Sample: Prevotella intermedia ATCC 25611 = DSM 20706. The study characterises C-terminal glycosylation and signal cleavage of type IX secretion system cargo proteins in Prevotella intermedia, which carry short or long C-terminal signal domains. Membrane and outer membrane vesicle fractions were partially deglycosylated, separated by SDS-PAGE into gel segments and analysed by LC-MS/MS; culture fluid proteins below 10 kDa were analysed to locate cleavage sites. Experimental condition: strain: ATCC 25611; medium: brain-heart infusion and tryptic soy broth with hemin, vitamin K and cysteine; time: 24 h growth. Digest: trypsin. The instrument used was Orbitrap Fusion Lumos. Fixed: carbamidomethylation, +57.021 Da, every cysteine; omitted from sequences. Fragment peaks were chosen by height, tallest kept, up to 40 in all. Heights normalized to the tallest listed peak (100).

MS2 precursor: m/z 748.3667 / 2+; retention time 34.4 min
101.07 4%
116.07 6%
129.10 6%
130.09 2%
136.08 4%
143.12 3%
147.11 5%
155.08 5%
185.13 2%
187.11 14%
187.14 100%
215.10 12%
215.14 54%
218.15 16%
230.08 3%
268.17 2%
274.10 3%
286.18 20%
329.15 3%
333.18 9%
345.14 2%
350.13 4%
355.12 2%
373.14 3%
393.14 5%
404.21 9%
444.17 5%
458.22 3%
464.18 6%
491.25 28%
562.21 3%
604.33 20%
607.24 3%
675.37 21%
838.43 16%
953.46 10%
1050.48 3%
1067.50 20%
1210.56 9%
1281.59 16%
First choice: TLAE[Methyl]NDYALSADAK (90%)
PTMs: methylation on E4 | Error: -0.9 ppm | Share of listed intensity explained: 94% | Order taken from the database: T1-L2
Explained peaks:
101.07 4% "?"
116.07 6% "?"
129.10 6% "y1-H2O"
130.09 2% "y1-NH3"
136.08 4% "imm(Y)"
143.12 3% "?"
147.11 5% "y1"
155.08 5% "?"
185.13 2% "int(LA)"
187.11 14% "int(AE[Methyl]-CO)"
187.14 100% "a2"
215.10 12% "int(AE[Methyl])"
215.14 54% "b2"
218.15 16% "y2"
230.08 3% "int(ND)"
268.17 2% "b3-H2O"
274.10 3% "int(SAD)"
286.18 20% "b3"
329.15 3% "int(AE[Methyl]N)"
333.18 9% "y3"
345.14 2% "int(SADA)"
350.13 4% "int(DYA)"
355.12 2% "int(E[Methyl]ND-H2O)"
373.14 3% "int(E[Methyl]ND)"
393.14 5% "int(NDY)"
404.21 9% "y4"
444.17 5% "int(AE[Methyl]ND)"
458.22 3% "?"
464.18 6% "int(NDYA)"
491.25 28% "y5"
562.21 3% "?"
604.33 20% "y6"
607.24 3% "?"
675.37 21% "y7"
838.43 16% "y8"
953.46 10% "y9"
1050.48 3% "y10-NH3"
1067.50 20% "y10"
1210.56 9% "y11"
1281.59 16% "y12"